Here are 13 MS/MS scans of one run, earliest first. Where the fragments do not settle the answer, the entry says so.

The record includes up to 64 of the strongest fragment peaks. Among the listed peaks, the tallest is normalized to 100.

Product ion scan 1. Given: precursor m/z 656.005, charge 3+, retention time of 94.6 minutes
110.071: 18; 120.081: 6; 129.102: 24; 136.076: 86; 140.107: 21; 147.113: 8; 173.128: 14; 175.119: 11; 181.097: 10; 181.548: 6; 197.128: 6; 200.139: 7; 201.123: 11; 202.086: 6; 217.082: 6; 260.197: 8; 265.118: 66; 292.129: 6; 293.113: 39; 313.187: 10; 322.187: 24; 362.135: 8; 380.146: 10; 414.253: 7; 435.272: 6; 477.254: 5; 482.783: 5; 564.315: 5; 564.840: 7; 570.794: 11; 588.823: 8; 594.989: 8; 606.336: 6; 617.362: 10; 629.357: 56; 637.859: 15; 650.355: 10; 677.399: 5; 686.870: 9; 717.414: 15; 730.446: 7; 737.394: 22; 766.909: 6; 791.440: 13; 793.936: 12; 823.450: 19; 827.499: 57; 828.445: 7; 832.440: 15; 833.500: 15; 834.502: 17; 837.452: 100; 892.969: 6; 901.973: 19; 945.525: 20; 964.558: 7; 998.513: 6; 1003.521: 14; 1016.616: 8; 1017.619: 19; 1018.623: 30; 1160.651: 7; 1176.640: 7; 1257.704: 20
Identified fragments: 147.113 = y1 +K | 260.197 = y2 +L | 717.414 = y6 | 832.440 = y7 +D | 945.525 = y8 +L | 1160.651 = y10 +SK | 1257.704 = y11 +P | 629.357 = y11^2 | 686.870 = y12^2 +D | 737.394 = y13^2 +T | 793.936 = y14^2 +L | 837.452 = y15^2 +S | 901.973 = y16^2 +E | 293.113 = b2 +YE | 380.146 = b3 +S | 129.102 = y1-18 | 828.445 = y15-18^2 | 892.969 = y16-18^2 | 362.135 = b3-18 | 265.118 = a2 | 173.128 = internal SL-28 | 201.123 = internal SL | 217.082 = internal ES | 313.187 = internal PSK | 136.076 = imm Y
What it could be:
- YESLTDPSKLDSGK[Propionyl]ELK (confidence 85%)
Calculated mass: 1964.9943 Da; Precursor neutral mass: 1964.993 Da

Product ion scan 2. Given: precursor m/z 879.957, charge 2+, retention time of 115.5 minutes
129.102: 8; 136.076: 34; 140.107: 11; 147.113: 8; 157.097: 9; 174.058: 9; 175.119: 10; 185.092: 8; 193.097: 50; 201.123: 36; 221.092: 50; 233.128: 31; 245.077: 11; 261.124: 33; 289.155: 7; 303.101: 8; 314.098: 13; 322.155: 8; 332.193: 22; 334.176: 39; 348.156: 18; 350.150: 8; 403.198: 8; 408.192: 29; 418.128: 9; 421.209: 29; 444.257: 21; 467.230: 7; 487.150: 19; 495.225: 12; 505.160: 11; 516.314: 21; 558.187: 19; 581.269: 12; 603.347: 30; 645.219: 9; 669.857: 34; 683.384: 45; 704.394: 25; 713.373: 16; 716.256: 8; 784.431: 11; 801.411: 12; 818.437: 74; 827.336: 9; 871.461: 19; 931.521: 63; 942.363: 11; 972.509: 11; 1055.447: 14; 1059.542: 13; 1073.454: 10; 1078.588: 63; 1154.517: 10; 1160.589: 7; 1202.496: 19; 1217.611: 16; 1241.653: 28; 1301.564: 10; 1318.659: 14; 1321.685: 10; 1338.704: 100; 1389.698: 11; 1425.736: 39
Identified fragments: 147.113 = y1 +K | 332.193 = y3 +GQ | 516.314 = y4 +K[Propionyl] | 603.347 = y5 +S | 704.394 = y6 +T | 818.437 = y7 +N | 931.521 = y8 +I | 1078.588 = y9 +F | 1241.653 = y10 +Y | 1338.704 = y11 +P | 669.857 = y11^2 | 1425.736 = y12 +S | 713.373 = y12^2 | 221.092 = b2 +GY | 334.176 = b3 +I | 421.209 = b4 +S | 129.102 = y1-18 | 801.411 = y7-17 | 1321.685 = y11-17 | 403.198 = b4-18 | 193.097 = a2 | 157.097 = internal SP-28 | 185.092 = internal SP | 201.123 = internal IS | 233.128 = internal PY-28 | 261.124 = internal PY | 348.156 = internal SPY | 408.192 = internal PYF | 495.225 = internal SPYF | 136.076 = imm Y
What it could be:
- GYISPYFINTSK[Propionyl]GQK (confidence 90%)
Calculated mass: 1757.8988 Da; Precursor neutral mass: 1757.899 Da

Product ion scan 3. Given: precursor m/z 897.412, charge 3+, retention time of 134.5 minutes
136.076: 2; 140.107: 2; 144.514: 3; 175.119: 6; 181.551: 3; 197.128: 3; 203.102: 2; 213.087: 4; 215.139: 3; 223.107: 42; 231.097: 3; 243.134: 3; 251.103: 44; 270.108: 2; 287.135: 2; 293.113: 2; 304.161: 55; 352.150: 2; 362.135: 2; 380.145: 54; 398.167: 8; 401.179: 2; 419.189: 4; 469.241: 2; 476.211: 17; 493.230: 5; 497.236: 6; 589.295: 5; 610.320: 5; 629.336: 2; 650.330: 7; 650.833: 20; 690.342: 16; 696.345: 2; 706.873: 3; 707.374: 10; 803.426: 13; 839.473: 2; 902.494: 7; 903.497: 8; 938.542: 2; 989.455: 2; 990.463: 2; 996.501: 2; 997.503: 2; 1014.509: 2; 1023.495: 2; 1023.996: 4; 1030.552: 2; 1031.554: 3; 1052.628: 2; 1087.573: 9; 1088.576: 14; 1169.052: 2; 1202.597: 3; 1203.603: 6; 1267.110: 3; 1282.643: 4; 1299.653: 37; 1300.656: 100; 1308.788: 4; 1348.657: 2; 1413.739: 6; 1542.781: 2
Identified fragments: none made
What it could be: unknown
Precursor neutral mass: 2689.214 Da

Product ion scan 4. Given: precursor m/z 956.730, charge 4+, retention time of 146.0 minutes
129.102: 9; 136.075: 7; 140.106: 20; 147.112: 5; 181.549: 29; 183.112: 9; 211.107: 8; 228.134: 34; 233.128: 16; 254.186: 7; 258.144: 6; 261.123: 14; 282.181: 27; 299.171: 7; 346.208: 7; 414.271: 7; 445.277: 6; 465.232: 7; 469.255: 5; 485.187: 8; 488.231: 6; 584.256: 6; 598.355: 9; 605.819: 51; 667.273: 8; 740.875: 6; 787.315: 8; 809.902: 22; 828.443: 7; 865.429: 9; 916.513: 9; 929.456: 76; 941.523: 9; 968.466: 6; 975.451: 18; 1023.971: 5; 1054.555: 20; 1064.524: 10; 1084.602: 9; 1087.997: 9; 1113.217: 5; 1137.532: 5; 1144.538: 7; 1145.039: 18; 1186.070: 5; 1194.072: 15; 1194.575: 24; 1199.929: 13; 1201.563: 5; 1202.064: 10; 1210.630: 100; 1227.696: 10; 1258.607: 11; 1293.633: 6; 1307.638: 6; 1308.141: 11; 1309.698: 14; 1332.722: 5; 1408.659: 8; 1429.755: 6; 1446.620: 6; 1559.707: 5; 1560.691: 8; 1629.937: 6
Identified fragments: 147.112 = y1 +K | 346.208 = y3 +AQ | 445.277 = y4 +V | 929.456 = y8 | 465.232 = y8^2 | 1210.630 = y10 +PK[Propionyl] | 605.819 = y10^2 | 1309.698 = y11 +V | 228.134 = b2 +IN | 1137.532 = b19^2 | 1201.563 = b20^2 +Q | 1307.638 = b22^2 +IV | 129.102 = y1-18 | 258.144 = y2-17 | 211.107 = b2-17 | 233.128 = internal PY-28 | 254.186 = internal PK[Propionyl]-28 | 261.123 = internal PY | 282.181 = internal PK[Propionyl] | 299.171 = internal VAQ | 485.187 = internal PEEE | 488.231 = internal TEKE | 584.256 = internal PEEEV | 136.075 = imm Y | 1202.064 = b20^2 M+1 | 1308.141 = b22^2 M+1
What it could be:
- INPYMSSPC[Carbamidomethyl]HIEMILTEKEQIVPK[Propionyl]PEEEVAQK (confidence 40%)
Precursor neutral mass: 3822.891 Da

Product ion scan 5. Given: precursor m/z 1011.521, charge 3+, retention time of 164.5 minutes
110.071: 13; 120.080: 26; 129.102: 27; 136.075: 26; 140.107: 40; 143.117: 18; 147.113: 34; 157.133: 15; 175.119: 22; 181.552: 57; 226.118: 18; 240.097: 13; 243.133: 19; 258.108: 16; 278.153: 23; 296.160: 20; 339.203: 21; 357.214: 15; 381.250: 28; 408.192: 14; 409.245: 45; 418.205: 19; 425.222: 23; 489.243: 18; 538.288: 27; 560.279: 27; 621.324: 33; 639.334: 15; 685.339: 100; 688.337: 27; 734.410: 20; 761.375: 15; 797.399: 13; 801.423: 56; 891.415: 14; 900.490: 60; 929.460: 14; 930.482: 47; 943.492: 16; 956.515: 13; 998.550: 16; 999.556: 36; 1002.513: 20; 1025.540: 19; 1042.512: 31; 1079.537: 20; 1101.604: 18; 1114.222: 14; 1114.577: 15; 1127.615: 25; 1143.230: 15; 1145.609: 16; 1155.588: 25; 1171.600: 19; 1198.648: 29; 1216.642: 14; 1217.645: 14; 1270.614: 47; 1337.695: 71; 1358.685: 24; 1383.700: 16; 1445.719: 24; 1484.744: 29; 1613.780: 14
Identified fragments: 175.119 = y1 +R | 418.205 = y3 +NE | 489.243 = y4 +A | 560.279 = y5 +A | 688.337 = y6 +Q | 801.423 = y7 +L | 900.490 = y8 +V | 999.556 = y9 +V | 1127.615 = y10 +Q | 1198.648 = y11 +A | 1358.685 = y12 +C[Carbamidomethyl] | 1445.719 = y13 +S | 357.214 = b3 +ATK[Propionyl] | 998.550 = b9 | 1145.609 = b10 +F | 339.203 = b3-18 | 120.080 = imm F
What it could be:
- ATK[Propionyl]VGKDELFALEQSC[Carbamidomethyl]AQVVLQAANER with an M+1 precursor (confidence 90%)
Calculated mass: 3030.5444 Da; Precursor neutral mass: 3031.541 Da (M+1 peak)

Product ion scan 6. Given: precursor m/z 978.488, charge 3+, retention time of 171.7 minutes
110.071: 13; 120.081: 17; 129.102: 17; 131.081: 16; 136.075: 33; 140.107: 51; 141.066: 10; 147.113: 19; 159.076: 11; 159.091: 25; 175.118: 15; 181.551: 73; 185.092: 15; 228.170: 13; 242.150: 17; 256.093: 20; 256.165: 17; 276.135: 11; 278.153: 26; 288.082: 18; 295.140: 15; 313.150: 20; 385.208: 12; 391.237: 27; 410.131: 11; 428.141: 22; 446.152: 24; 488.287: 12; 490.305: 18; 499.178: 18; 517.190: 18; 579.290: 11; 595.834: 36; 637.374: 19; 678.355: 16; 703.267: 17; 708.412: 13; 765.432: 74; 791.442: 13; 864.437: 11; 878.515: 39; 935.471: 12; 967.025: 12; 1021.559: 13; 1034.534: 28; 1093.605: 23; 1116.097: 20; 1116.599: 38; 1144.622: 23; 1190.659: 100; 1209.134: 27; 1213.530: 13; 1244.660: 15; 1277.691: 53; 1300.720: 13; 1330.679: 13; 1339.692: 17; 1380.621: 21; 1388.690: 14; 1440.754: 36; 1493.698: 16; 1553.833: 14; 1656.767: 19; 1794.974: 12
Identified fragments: 147.113 = y1 +K | 278.153 = y2 +M | 391.237 = y3 +L | 490.305 = y4 +V | 637.374 = y5 +F | 708.412 = y6 +A | 765.432 = y7 +G | 878.515 = y8 +I | 1093.605 = y10 +SQ | 1190.659 = y11 +P | 595.834 = y11^2 | 1277.691 = y12 +S | 1440.754 = y13 +Y | 1553.833 = y14 +L | 967.025 = y17^2 +HGK[Carbamidomethyl] | 1116.599 = y20^2 +VEA | 159.076 = b2 +AS | 1380.621 = b13 | 1656.767 = b15 +LY | 129.102 = y1-18 | 141.066 = b2-18 | 256.093 = b3-17 | 428.141 = b5-17 | 499.178 = b6-17 | 131.081 = a2 | 185.092 = internal SP | 242.150 = internal QI | 276.135 = internal GAF | 295.140 = internal PSQ-18 | 313.150 = internal PSQ | 110.071 = imm H | 120.081 = imm F | 136.075 = imm Y | 159.091 = imm W
What it could be:
- ASNGDAWVEAHGK[Carbamidomethyl]LYSPSQIGAFVLMK (confidence 55%)
- ASNGDAWVEAH[Carbamidomethyl]GKLYSPSQIGAFVLMK (confidence 20%)
Too few site-determining ions to place the modification firmly.
Precursor neutral mass: 2932.442 Da

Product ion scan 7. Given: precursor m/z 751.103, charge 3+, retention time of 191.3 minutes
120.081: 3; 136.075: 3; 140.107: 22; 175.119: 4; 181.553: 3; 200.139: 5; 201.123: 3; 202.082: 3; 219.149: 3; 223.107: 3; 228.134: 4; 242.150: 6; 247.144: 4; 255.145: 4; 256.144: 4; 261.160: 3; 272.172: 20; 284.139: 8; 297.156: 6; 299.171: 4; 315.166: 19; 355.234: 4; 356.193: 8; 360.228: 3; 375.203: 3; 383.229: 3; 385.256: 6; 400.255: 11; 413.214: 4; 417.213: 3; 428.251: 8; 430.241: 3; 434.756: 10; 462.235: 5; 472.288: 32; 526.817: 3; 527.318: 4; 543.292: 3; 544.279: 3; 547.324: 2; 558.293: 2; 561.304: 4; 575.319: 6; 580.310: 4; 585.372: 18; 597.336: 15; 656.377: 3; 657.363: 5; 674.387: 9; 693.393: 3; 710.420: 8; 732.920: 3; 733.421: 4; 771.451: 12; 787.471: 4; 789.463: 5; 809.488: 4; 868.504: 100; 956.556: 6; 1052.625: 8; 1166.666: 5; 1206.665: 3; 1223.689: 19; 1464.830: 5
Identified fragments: 175.119 = y1 +R | 272.172 = y2 +P | 385.256 = y3 +L | 472.288 = y4 +S | 585.372 = y5 +I | 771.451 = y6 +W | 868.504 = y7 +P | 434.756 = y7^2 | 1052.625 = y8 +K[Propionyl] | 526.817 = y8^2 | 1166.666 = y9 +N | 1223.689 = y10 +G | 1464.830 = y12 +GK[Propionyl] | 732.920 = y12^2 | 789.463 = y13^2 +I | 201.123 = b2 +LS | 315.166 = b3 +N | 428.251 = b4 +I | 575.319 = b5 +F | 674.387 = b6 +V | 787.471 = b7 +I | 255.145 = y2-17 | 228.134 = y4-17^2 | 1206.665 = y10-17 | 297.156 = b3-18 | 558.293 = b5-17 | 656.377 = b6-18 | 657.363 = b6-17 | 400.255 = a4 | 547.324 = a5 | 202.082 = internal SN | 219.149 = internal FV-28 | 242.150 = internal GK[Propionyl] | 247.144 = internal FV | 256.144 = internal PW-28 | 261.160 = internal IF | 284.139 = internal PW | 299.171 = internal NK[Propionyl] | 355.234 = internal IGK[Propionyl] | 356.193 = internal K[Propionyl]GN | 360.228 = internal IFV | 375.203 = internal NIF | 413.214 = internal GK[Propionyl]GN | 462.235 = internal SNIF | 597.336 = internal PWISL | 120.081 = imm F | 527.318 = y8^2 M+1 | 733.421 = y12^2 M+1
What it could be:
- LSNIFVIGK[Propionyl]GNK[Propionyl]PWISLPR (confidence 90%)
Calculated mass: 2250.2889 Da; Precursor neutral mass: 2250.287 Da

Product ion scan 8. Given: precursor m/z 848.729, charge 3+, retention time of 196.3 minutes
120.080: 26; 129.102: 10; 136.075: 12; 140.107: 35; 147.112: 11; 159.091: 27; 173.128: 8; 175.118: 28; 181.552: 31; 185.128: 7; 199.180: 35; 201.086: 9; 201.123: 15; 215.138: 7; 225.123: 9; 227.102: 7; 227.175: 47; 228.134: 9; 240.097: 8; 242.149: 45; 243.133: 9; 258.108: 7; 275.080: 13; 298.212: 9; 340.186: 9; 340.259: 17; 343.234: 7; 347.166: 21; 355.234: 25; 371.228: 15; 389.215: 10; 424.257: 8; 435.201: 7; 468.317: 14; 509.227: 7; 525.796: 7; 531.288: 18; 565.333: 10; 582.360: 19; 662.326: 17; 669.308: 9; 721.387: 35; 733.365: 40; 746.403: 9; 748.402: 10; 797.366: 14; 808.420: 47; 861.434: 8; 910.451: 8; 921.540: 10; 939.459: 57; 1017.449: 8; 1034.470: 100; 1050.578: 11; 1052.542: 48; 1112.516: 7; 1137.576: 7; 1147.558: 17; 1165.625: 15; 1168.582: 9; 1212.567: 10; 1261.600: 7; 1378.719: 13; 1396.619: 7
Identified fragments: 175.118 = y1 +R | 347.166 = y3 +GD | 531.288 = y4 +K[Propionyl] | 662.326 = y5 +M | 733.365 = y6 +A | 1034.470 = y8 +WD | 1147.558 = y9 +I | 1261.600 = y10 +N | 227.175 = b2 +LL | 340.259 = b3 +L | 468.317 = b5 +AG | 746.403 = b7 +YD | 861.434 = b8 +D | 1396.619 = b12 | 1017.449 = y8-17 | 509.227 = y8-17^2 | 199.180 = a2 | 185.128 = internal LA | 228.134 = internal NI | 242.149 = internal K[Propionyl]G | 275.080 = internal NC[Carbamidomethyl] | 298.212 = internal LLA | 355.234 = internal LLAG | 120.080 = imm F | 136.075 = imm Y | 159.091 = imm W
What it could be:
- LLLAGYDDFNC[Carbamidomethyl]NIWDAMK[Propionyl]GDR with an M+1 precursor (confidence 90%)
Calculated mass: 2542.1621 Da; Precursor neutral mass: 2543.165 Da (M+1 peak)

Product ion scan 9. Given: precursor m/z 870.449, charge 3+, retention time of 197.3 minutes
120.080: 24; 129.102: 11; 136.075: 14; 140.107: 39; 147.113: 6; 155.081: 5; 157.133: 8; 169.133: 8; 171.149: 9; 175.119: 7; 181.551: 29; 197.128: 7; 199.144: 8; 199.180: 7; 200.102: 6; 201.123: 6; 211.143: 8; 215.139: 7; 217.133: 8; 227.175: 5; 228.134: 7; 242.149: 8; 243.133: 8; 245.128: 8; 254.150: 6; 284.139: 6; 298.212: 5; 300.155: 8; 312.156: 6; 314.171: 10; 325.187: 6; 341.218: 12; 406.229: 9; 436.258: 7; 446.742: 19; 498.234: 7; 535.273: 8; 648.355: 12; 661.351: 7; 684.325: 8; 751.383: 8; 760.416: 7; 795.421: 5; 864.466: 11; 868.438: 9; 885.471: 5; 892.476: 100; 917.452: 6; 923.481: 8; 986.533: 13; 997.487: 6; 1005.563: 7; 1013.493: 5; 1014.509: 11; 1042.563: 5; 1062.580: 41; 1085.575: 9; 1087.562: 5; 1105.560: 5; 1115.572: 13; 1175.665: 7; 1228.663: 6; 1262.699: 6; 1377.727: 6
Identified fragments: 147.113 = y1 +K | 406.229 = y4 +TSA | 535.273 = y5 +E | 648.355 = y6 +L | 795.421 = y7 +F | 892.476 = y8 +P | 446.742 = y8^2 | 1005.563 = y9 +I | 1062.580 = y10 +G | 1175.665 = y11 +L | 1262.699 = y12 +S | 1377.727 = y13 +D | 199.144 = b2 +VV | 314.171 = b3 +D | 885.471 = b8 | 1014.509 = b9 +E | 129.102 = y1-18 | 201.123 = y2-17 | 684.325 = b7-17 | 868.438 = b8-17 | 997.487 = b9-17 | 171.149 = a2 | 211.143 = internal IP | 215.139 = internal LE-28 | 217.133 = internal PF-28 | 243.133 = internal LE | 245.128 = internal PF | 120.080 = imm F
What it could be:
- VVDNTTAK[Propionyl]EFADSLGIPFLETSAK (confidence 90%)
Calculated mass: 2608.3272 Da; Precursor neutral mass: 2608.325 Da

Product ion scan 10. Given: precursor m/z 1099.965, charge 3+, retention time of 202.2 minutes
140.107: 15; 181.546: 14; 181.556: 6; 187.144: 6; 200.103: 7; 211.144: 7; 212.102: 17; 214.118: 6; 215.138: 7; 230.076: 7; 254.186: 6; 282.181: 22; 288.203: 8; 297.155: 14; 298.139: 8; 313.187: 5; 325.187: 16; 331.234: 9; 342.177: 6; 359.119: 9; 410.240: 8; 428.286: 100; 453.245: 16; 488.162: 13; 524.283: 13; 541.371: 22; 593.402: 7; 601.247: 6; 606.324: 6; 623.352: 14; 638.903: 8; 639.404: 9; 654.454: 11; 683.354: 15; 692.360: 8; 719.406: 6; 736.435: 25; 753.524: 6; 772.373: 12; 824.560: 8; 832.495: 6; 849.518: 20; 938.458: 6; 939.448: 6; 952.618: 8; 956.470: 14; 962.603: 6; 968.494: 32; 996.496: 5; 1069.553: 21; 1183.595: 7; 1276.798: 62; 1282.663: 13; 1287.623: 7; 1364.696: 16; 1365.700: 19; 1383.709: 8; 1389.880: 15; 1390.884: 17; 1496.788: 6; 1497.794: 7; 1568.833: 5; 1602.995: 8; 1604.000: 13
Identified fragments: 331.234 = y2 +K[Propionyl]K | 428.286 = y3 +P | 541.371 = y4 +L | 654.454 = y5 +L | 753.524 = y6 +V | 824.560 = y7 +A | 952.618 = y8 +Q | 1276.798 = y11 +PNI | 638.903 = y11^2 | 1389.880 = y12 +L | 1602.995 = y15 +GGV | 230.076 = b2 +ND | 359.119 = b3 +E | 488.162 = b4 +E | 601.247 = b5 +L | 956.470 = b8 +NKL | 1069.553 = b9 +L | 1183.595 = b11 +GG | 1282.663 = b12 +V | 1383.709 = b13 +T | 692.360 = b13^2 | 1496.788 = b14 +I | 938.458 = b8-18 | 939.448 = b8-17 | 1365.700 = b13-18 | 683.354 = b13-18^2 | 187.144 = internal TI-28 | 200.103 = internal AQ | 211.144 = internal LP | 212.102 = internal PN | 214.118 = internal GGV | 215.138 = internal TI | 254.186 = internal PK[Propionyl]-28 | 282.181 = internal PK[Propionyl] | 313.187 = internal IAQ | 325.187 = internal LPN | 342.177 = internal QGGV | 453.245 = internal PNIQ | 524.283 = internal PNIQA | 623.352 = internal PNIQAV | 639.404 = y11^2 M+1 | 1390.884 = y12 M+1 | 1497.794 = b14 M+1 | 1604.000 = y15 M+1
What it could be:
- NDEELNKLLGGVTIAQGGVLPNIQAVLLPK[Propionyl]K (confidence 90%)
Calculated mass: 3296.8708 Da; Precursor neutral mass: 3296.873 Da

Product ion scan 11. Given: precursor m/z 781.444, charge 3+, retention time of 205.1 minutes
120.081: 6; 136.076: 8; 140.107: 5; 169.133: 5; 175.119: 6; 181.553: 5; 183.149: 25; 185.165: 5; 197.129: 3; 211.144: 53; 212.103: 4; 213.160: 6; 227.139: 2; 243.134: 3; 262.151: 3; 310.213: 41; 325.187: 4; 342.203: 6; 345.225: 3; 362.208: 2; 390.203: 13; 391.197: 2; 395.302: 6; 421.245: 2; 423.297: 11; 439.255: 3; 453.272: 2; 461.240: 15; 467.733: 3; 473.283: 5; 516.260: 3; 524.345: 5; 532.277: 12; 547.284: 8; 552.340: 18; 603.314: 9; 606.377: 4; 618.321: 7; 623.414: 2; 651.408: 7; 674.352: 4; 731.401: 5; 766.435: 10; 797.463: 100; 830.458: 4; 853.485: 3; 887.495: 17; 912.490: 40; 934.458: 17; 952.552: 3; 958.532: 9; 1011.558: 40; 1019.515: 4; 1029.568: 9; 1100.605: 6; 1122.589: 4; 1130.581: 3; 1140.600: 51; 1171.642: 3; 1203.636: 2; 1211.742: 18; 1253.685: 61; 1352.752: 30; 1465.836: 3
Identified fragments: none made
What it could be: unassigned
Precursor neutral mass: 2341.310 Da

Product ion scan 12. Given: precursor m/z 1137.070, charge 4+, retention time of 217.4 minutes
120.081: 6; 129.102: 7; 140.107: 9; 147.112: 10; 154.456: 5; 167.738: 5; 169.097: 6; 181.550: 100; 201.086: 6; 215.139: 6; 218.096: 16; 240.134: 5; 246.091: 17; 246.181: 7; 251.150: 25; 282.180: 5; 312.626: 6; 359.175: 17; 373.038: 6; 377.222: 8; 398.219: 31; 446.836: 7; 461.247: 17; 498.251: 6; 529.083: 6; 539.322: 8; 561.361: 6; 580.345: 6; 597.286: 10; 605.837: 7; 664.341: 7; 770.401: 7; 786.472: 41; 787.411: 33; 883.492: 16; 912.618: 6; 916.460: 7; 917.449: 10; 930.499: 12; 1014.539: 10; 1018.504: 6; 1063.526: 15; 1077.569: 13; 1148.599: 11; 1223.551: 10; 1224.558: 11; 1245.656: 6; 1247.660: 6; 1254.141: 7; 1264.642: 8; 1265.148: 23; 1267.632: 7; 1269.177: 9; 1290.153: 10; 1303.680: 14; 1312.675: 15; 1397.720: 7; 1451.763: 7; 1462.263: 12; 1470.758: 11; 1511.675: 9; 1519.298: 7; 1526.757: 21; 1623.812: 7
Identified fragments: 147.112 = y1 +K | 246.181 = y2 +V | 377.222 = y3 +M | 787.411 = y7 | 916.460 = y8 +E | 1063.526 = y9 +F | 1223.551 = y10 +C[Carbamidomethyl] | 917.449 = y24^3 | 251.150 = b2 +IH | 398.219 = b3 +F | 1014.539 = b9 | 605.837 = b11^2 +PV | 1148.599 = b20^2 | 1269.177 = b22^2 +QL | 1312.675 = b23^2 +S | 1397.720 = b25^2 +VA | 1462.263 = b26^2 +E | 129.102 = y1-18 | 770.401 = y7-17 | 1303.680 = b23-18^2 | 282.180 = internal PLA | 359.175 = internal QMV | 120.081 = imm F | 1224.558 = y10 M+1
What it could be:
- IHFPLATYAPVISAEK[Carbamidomethyl]AYHEQLSVAEITNAC[Carbamidomethyl]FEPANQMVK (confidence 25%)
- IHFPLATYAPVISAEKAYH[Carbamidomethyl]EQLSVAEITNAC[Carbamidomethyl]FEPANQMVK (confidence 10%)
Too few site-determining ions to place the modification firmly.
Precursor neutral mass: 4544.251 Da

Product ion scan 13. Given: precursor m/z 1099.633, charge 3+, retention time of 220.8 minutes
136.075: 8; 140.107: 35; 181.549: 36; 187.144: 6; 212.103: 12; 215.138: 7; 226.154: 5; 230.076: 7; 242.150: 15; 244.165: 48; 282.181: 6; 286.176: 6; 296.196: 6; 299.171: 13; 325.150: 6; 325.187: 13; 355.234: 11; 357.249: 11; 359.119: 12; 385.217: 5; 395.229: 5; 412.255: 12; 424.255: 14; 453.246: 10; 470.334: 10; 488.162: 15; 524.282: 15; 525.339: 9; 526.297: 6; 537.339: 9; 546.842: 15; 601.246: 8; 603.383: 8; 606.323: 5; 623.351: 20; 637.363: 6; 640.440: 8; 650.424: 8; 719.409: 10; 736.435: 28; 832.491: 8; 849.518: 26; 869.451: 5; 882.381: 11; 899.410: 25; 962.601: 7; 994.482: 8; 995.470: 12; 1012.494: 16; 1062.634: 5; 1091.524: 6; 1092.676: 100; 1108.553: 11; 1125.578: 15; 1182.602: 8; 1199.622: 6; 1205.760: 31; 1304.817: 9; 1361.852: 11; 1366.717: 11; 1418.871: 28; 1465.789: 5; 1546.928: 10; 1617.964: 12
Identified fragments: 244.165 = y2 +PK | 357.249 = y3 +L | 470.334 = y4 +L | 640.440 = y6 +AV | 1092.676 = y10 | 546.842 = y10^2 | 1205.760 = y11 +L | 603.383 = y11^2 | 1304.817 = y12 +V | 1361.852 = y13 +G | 1418.871 = y14 +G | 1546.928 = y15 +Q | 1617.964 = y16 +A | 230.076 = b2 +ND | 359.119 = b3 +E | 488.162 = b4 +E | 601.246 = b5 +L | 899.410 = b7 +NK[Propionyl] | 1012.494 = b8 +L | 1125.578 = b9 +L | 1182.602 = b10 +G | 1366.717 = b11 +K[Propionyl] | 1465.789 = b12 +V | 226.154 = y2-18 | 882.381 = b7-17 | 994.482 = b8-18 | 995.470 = b8-17 | 1108.553 = b9-17 | 187.144 = internal TI-28 | 212.103 = internal PN | 215.138 = internal TI | 242.150 = internal GK[Propionyl] | 286.176 = internal TIA | 299.171 = internal NK[Propionyl] | 325.187 = internal LPN | 355.234 = internal LGK[Propionyl] | 412.255 = internal LNK[Propionyl] | 424.255 = internal VLPN | 453.246 = internal PNIQ | 524.282 = internal PNIQA | 525.339 = internal LNK[Propionyl]L | 623.351 = internal PNIQAV
What it could be:
- NDEELNK[Propionyl]LLGK[Propionyl]VTIAQGGVLPNIQAVLLPK (confidence 80%)
Precursor neutral mass: 3295.877 Da

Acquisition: The study covers Escherichia coli and Homo sapiens. Conditions of this sample: strain: A549; material: cells; treatment: 4% formaldehyde fixation; dose: 1 mM labeling reagent; time: 30 min labeling; medium: Ham's F-12K with 10% FBS. Proteolysis was carried out with trypsin. Data were collected with HCD fragmentation on Orbitrap Eclipse.